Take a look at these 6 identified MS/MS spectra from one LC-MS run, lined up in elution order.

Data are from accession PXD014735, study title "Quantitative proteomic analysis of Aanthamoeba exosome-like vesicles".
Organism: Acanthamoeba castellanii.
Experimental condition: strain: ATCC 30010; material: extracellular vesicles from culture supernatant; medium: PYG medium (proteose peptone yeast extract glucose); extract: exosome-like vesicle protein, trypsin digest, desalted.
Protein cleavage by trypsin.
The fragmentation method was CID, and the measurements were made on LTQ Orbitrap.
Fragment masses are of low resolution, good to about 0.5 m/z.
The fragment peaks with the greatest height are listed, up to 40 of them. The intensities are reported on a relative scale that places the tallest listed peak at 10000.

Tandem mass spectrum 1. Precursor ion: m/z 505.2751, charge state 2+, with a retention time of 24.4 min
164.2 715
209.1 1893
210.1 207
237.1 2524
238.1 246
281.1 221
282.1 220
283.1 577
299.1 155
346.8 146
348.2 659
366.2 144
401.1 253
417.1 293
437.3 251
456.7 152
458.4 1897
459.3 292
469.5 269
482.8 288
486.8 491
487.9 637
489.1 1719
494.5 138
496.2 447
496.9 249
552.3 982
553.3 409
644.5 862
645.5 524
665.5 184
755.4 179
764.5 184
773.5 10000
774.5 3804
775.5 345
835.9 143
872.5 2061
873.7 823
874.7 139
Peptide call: HVEADLVAR, probability 0.99
Chemical formula: C43H72N14O14
Calculated monoisotopic mass: 1008.5352 Da
Protein's organism: Acanthamoeba castellanii
Annotated peaks:
164.2 715 none
209.1 1893 a2
210.1 207 none
237.1 2524 b2
238.1 246 none
281.1 221 none
282.1 220 none
283.1 577 none
299.1 155 none
346.8 146 none
348.2 659 b3-H2O
366.2 144 b3
401.1 253 none
417.1 293 none
437.3 251 b4
456.7 152 none
458.4 1897 y4
459.3 292 y4 M+1
469.5 269 none
482.8 288 none
486.8 491 none
487.9 637 none
489.1 1719 none
494.5 138 none
496.2 447 none
496.9 249 none
552.3 982 b5
553.3 409 b5 M+1
644.5 862 y6
645.5 524 none
665.5 184 none
755.4 179 y7-H2O
764.5 184 b7
773.5 10000 y7
774.5 3804 y7 M+1
775.5 345 none
835.9 143 none
872.5 2061 y8
873.7 823 y8 M+1
874.7 139 none

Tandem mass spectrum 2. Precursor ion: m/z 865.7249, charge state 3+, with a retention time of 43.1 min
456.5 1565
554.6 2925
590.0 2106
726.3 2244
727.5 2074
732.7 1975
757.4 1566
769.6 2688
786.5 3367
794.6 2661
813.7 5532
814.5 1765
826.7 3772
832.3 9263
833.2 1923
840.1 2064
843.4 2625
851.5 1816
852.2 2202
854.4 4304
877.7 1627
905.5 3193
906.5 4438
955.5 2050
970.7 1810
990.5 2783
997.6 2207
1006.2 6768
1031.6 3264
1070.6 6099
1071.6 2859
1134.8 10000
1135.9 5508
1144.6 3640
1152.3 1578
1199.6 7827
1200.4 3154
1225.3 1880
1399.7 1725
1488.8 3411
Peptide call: TPEGAC(cam)AVALHAGTDLNC(cam)GDFYQK, probability 0.99
Chemical formula: C110H167N31O38S2
Calculated monoisotopic mass: 2594.1530 Da
Protein's organism: Acanthamoeba castellanii
Annotated peaks:
456.5 1565 b5
554.6 2925 b11^2+
590.0 2106 b12^2+
726.3 2244 b15^2+
727.5 2074 none
732.7 1975 none
757.4 1566 y6
769.6 2688 none
786.5 3367 b8
794.6 2661 none
813.7 5532 y14^2+
814.5 1765 none
826.7 3772 none
832.3 9263 y23^3+
833.2 1923 none
840.1 2064 b17^2+
843.4 2625 none
851.5 1816 none
852.2 2202 none
854.4 4304 none
877.7 1627 none
905.5 3193 y16^2+
906.5 4438 none
955.5 2050 none
970.7 1810 b10
990.5 2783 y18^2+
997.6 2207 none
1006.2 6768 b20^2+
1031.6 3264 y8
1070.6 6099 y19^2+
1071.6 2859 none
1134.8 10000 y21^2+
1135.9 5508 none
1144.6 3640 y9
1152.3 1578 b22-H2O^2+
1199.6 7827 none
1200.4 3154 none
1225.3 1880 b23^2+
1399.7 1725 y12-H2O
1488.8 3411 y13

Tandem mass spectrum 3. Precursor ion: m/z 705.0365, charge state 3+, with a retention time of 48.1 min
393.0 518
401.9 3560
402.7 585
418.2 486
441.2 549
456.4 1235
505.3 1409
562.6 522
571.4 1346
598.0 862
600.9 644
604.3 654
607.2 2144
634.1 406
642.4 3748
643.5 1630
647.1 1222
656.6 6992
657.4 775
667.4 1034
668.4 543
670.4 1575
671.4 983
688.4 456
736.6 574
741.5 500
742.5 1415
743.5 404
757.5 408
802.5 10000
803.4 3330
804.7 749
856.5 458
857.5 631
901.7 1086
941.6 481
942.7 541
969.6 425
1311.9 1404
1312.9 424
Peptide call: WKLDVPSDVTAVPTVSADGR, probability 0.90
Chemical formula: C93H149N25O31
Calculated monoisotopic mass: 2112.0851 Da
Protein's organism: Acanthamoeba castellanii
Annotated peaks:
393.0 518 none
401.9 3560 y8^2+
402.7 585 none
418.2 486 y4
441.2 549 none
456.4 1235 none
505.3 1409 y5
562.6 522 b10-H2O^2+
571.4 1346 b10^2+
598.0 862 b11-H2O^2+
600.9 644 none
604.3 654 y6
607.2 2144 b11^2+
634.1 406 none
642.4 3748 b5
643.5 1630 b5 M+1
647.1 1222 none
656.6 6992 b12^2+
657.4 775 none
667.4 1034 none
668.4 543 none
670.4 1575 none
671.4 983 none
688.4 456 none
736.6 574 y15^2+
741.5 500 none
742.5 1415 none
743.5 404 none
757.5 408 none
802.5 10000 y8
803.4 3330 y8 M+1
804.7 749 none
856.5 458 none
857.5 631 none
901.7 1086 y9
941.6 481 none
942.7 541 none
969.6 425 none
1311.9 1404 b12
1312.9 424 b12 M+1

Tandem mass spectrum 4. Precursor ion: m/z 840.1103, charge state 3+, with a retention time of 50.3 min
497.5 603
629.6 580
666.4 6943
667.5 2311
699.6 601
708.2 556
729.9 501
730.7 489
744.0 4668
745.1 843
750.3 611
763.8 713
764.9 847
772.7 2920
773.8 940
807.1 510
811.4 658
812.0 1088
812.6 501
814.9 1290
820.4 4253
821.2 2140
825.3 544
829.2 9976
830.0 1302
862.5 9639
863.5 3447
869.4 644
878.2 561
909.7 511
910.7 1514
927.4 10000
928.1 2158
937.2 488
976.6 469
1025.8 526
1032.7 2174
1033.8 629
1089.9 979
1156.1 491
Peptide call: RLQVETLNAEFNAGLPVPVQHAD, probability 0.90
Chemical formula: C111H176N32O35
Calculated monoisotopic mass: 2517.2976 Da
Protein's organism: Acanthamoeba castellanii
Annotated peaks:
497.5 603 b4
629.6 580 none
666.4 6943 y6
667.5 2311 y6 M+1
699.6 601 none
708.2 556 none
729.9 501 none
730.7 489 none
744.0 4668 b13^2+
745.1 843 none
750.3 611 none
763.8 713 none
764.9 847 none
772.7 2920 b14^2+
773.8 940 none
807.1 510 none
811.4 658 none
812.0 1088 none
812.6 501 none
814.9 1290 none
820.4 4253 none
821.2 2140 none
825.3 544 none
829.2 9976 b15^2+
830.0 1302 none
862.5 9639 y8
863.5 3447 y8 M+1
869.4 644 none
878.2 561 none
909.7 511 none
910.7 1514 none
927.4 10000 b17^2+
928.1 2158 none
937.2 488 none
976.6 469 none
1025.8 526 b9
1032.7 2174 y10
1033.8 629 y10 M+1
1089.9 979 none
1156.1 491 none

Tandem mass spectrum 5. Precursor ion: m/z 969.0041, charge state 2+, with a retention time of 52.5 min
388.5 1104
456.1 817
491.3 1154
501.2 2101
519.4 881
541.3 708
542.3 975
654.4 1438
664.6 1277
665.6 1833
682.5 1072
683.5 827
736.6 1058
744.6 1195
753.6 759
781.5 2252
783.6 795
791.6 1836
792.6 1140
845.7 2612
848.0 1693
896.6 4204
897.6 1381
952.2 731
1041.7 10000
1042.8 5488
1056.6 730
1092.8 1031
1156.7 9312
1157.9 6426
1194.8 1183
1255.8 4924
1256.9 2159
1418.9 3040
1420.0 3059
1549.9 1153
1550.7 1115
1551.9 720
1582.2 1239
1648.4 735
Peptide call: ELLYYVDPVTDQIVNR, probability 0.99
Chemical formula: C88H137N21O28
Calculated monoisotopic mass: 1935.9942 Da
Protein's organism: Acanthamoeba castellanii
Annotated peaks:
388.5 1104 y3
456.1 817 none
491.3 1154 a4
501.2 2101 none
519.4 881 b4
541.3 708 none
542.3 975 none
654.4 1438 a5
664.6 1277 none
665.6 1833 none
682.5 1072 b5
683.5 827 none
736.6 1058 none
744.6 1195 y6
753.6 759 a6
781.5 2252 b6
783.6 795 none
791.6 1836 y13^2+
792.6 1140 none
845.7 2612 y7
848.0 1693 y14^2+
896.6 4204 b7
897.6 1381 b7 M+1
952.2 731 none
1041.7 10000 y9
1042.8 5488 y9 M+1
1056.6 730 none
1092.8 1031 b9
1156.7 9312 y10
1157.9 6426 y10 M+1
1194.8 1183 none
1255.8 4924 y11
1256.9 2159 y11 M+1
1418.9 3040 y12
1420.0 3059 y12 M+1
1549.9 1153 b13
1550.7 1115 none
1551.9 720 none
1582.2 1239 none
1648.4 735 none

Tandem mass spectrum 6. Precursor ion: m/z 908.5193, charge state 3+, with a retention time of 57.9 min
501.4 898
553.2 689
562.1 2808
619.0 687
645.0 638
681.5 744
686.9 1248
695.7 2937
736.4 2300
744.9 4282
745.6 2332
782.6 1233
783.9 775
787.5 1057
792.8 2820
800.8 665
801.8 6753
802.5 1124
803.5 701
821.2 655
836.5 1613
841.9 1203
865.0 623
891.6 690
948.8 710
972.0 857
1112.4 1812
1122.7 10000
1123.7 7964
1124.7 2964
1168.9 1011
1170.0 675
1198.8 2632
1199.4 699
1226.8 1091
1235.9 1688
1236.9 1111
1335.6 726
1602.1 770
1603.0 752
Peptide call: TVQPAPARPSVDGIVIPDQPLALLQK, probability 0.90
Chemical formula: C123H207N33O36
Calculated monoisotopic mass: 2722.5382 Da
Protein's organism: Acanthamoeba castellanii
Annotated peaks:
501.4 898 y4
553.2 689 none
562.1 2808 y10^2+
619.0 687 none
645.0 638 none
681.5 744 none
686.9 1248 none
695.7 2937 b14^2+
736.4 2300 none
744.9 4282 b15^2+
745.6 2332 none
782.6 1233 y7
783.9 775 none
787.5 1057 none
792.8 2820 none
800.8 665 none
801.8 6753 b16^2+
802.5 1124 none
803.5 701 none
821.2 655 none
836.5 1613 none
841.9 1203 y24^3+ or b17-NH3^2+
865.0 623 none
891.6 690 none
948.8 710 none
972.0 857 b19^2+
1112.4 1812 b22^2+
1122.7 10000 y10
1123.7 7964 y10 M+1
1124.7 2964 none
1168.9 1011 b23^2+
1170.0 675 none
1198.8 2632 none
1199.4 699 none
1226.8 1091 none
1235.9 1688 y11
1236.9 1111 y11 M+1
1335.6 726 none
1602.1 770 b16
1603.0 752 none